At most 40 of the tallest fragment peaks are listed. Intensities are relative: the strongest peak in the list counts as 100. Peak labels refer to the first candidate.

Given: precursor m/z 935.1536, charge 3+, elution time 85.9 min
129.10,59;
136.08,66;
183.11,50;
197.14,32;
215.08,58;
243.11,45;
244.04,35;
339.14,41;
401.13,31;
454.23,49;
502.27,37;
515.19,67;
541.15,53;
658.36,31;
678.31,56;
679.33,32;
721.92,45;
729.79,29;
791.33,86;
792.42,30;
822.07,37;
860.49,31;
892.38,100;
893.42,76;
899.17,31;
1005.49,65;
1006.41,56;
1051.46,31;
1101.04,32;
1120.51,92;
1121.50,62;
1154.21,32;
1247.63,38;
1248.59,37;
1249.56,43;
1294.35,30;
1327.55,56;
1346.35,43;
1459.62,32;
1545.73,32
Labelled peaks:
- y3, 401.13
- y4, 515.19
- y5, 678.31
- y6, 791.33
- y7, 892.38
- y8, 1005.49
- y9, 1120.51
- y10, 1248.59
- y12 2+, 729.79
- y13, 1545.73
- y18 2+, 1051.46
- b2, 243.11
- b13 2+, 721.92
- a2, 215.08
- immonium Y, 136.08
- y5 iso1, 679.33
- y6 iso1, 792.42
- y9 iso1, 1121.50
Assignment: IEQDTDTKITISPLQDLTLYNPER
ID confidence: secure, 99%
Other possibilities: nothing close
PTMs: none
Precursor mass error: +3.7 ppm
Bonds covered: 13 of 23
Residues whose order the peaks leave open: I1-E2, Q3-D6, T7-I11, P22-R24

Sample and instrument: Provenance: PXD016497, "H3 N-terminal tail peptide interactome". The sample was prepared from Xenopus laevis. Sample conditions: material: egg extract; extract: biotinylated H3.3 N-terminal tail peptide pull-down, streptavidin beads. The protein sample was treated with trypsin for digestion. Peptides were fragmented with HCD and the spectra were recorded on Orbitrap Fusion. Fragments were measured at unit resolution, so match them within 0.5 m/z.